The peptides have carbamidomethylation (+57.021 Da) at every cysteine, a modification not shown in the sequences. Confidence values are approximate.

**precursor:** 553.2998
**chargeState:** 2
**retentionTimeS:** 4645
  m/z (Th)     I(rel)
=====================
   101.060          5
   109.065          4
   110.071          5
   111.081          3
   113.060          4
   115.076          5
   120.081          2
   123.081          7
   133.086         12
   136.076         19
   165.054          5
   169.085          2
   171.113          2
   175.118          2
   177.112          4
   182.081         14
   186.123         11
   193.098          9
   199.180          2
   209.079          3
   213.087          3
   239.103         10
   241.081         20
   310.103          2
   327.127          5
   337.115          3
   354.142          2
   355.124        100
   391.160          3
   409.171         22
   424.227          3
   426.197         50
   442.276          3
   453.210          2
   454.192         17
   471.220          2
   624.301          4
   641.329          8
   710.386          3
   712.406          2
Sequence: QENVVALLGY
How sure: leaning, 80%
Competing matches: none found
Annotated peaks: y1 +Y = 182.081, y2 +G = 239.103, b4 = 471.220, b6 +VA = 641.329, b2-NH3 = 241.081, b3-H2O = 354.142, b3-NH3 = 355.124, b4-H2O = 453.210, b4-NH3 = 454.192, b6-NH3 = 624.301, int VA = 171.113, imm Y = 136.076

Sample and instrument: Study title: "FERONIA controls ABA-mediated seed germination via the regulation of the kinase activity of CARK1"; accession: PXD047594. Biological source: Arabidopsis thaliana. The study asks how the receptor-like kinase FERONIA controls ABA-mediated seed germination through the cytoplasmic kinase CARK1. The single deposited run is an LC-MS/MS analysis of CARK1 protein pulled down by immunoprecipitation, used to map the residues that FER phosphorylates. Digestion was done with trypsin. The instrument in this experiment was Q Exactive HF; ions were fragmented by HCD.